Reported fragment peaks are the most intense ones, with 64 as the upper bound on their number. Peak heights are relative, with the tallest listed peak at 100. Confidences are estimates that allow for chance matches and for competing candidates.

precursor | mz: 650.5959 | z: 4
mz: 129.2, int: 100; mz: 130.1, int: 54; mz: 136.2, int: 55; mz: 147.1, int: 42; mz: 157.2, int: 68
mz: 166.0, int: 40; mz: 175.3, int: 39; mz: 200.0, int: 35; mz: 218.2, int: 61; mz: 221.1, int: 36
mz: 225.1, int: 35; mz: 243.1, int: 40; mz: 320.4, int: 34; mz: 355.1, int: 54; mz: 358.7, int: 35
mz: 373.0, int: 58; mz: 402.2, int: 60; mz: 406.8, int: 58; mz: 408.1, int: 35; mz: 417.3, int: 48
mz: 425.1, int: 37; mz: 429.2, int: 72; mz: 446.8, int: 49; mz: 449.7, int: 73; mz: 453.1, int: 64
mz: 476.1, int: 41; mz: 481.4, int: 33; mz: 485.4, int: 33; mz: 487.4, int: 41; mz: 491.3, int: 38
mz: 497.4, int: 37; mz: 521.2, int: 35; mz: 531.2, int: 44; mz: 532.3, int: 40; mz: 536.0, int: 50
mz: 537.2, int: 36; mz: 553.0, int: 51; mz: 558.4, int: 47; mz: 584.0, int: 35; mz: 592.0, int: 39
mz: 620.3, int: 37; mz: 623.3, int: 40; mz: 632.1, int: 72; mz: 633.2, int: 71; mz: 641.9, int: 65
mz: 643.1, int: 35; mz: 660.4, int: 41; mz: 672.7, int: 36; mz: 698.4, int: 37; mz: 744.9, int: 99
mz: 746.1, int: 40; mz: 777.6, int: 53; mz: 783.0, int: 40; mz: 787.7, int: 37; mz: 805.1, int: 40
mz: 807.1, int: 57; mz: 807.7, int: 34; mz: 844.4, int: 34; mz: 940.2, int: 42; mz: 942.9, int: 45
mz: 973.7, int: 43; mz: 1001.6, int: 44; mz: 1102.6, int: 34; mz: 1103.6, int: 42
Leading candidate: GVIPERAPS[Phospho]PTAKLEEALEEAIAK, 95%
Formula: C111H188N29O40P | Bonds covered: 11 of 23 | Organism: Saccharomyces cerevisiae | Measured neutral mass: 2598.354 Da
Ions assigned:
129.2 → a2 or y1-H2O
157.2 → b2
218.2 → y2
402.2 → y4
807.1 → y15 2+
531.2 → y5
973.7 → y9
147.1 → y1
660.4 → y6
672.7 → y12 2+
844.4 → y8
1102.6 → y10

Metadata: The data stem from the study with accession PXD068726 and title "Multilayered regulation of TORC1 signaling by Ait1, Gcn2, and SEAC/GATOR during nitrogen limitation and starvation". Sample species: Saccharomyces cerevisiae. Proteins were digested with trypsin. The instrument in this experiment was Orbitrap Fusion Lumos. Fragments were measured at unit resolution, so match them within 0.5 m/z.